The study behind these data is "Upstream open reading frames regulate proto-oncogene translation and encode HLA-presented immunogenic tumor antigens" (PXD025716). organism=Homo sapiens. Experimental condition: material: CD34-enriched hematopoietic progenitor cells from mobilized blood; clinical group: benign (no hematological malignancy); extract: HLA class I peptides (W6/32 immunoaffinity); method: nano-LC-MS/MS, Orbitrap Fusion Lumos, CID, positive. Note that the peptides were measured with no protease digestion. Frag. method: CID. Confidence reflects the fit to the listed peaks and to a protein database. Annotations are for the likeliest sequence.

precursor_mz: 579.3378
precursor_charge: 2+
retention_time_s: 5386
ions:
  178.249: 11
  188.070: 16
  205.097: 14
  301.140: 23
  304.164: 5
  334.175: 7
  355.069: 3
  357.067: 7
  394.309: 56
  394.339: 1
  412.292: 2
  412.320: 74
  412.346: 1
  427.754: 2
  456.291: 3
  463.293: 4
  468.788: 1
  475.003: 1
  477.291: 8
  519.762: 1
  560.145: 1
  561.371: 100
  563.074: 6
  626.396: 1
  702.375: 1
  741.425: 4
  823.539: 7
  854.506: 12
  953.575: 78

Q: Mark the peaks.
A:
b(9) 953.575
y(1) 205.097
b(8) 854.506
b(9) 2+ 477.291
y(2) 304.164
b(7) 741.425
b(4) 456.291
b(8) 2+ 427.754
b(6) 626.396
y(6) 702.375

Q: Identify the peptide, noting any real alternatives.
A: VSLRLGDLVW (99%)